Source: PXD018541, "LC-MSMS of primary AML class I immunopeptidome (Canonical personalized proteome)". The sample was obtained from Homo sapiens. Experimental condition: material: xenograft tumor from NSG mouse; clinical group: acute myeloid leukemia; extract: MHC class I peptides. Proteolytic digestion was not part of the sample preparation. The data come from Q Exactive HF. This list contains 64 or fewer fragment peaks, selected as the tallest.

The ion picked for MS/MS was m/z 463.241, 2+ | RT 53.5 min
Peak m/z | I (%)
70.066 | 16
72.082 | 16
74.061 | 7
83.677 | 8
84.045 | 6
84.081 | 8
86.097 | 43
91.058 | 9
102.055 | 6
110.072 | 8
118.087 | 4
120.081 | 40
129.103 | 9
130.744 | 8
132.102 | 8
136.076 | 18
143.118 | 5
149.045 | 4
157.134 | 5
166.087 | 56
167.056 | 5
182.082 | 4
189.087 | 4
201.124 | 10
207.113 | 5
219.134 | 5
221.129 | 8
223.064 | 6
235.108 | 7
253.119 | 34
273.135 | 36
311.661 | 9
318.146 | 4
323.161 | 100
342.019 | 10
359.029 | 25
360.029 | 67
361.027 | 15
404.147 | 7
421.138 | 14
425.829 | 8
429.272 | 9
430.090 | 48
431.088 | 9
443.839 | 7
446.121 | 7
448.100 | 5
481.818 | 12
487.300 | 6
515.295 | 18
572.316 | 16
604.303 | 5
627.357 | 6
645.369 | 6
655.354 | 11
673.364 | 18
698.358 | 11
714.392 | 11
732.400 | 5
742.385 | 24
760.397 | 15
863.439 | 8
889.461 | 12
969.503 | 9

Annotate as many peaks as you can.
y1 at 166.09 | imm. L/I at 86.10 | imm. F at 120.08 | y2 at 253.12 | b8-H2O at 742.39 | b7 at 673.36 | b5 at 515.30 | b6 at 572.32 | b8 at 760.40 | b7-H2O at 655.35 | imm. T at 74.06 | y2-H2O at 235.11 | a5 at 487.30 | a7 at 645.37 | a8 at 732.40

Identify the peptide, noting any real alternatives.
  GRSTIGTSF [0.99]

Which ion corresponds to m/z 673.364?
The annotation at m/z 673.364 is b7, which stands for the first 7 residues (GRSTIGT), charge 1+.

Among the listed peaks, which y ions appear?
y1 and y2.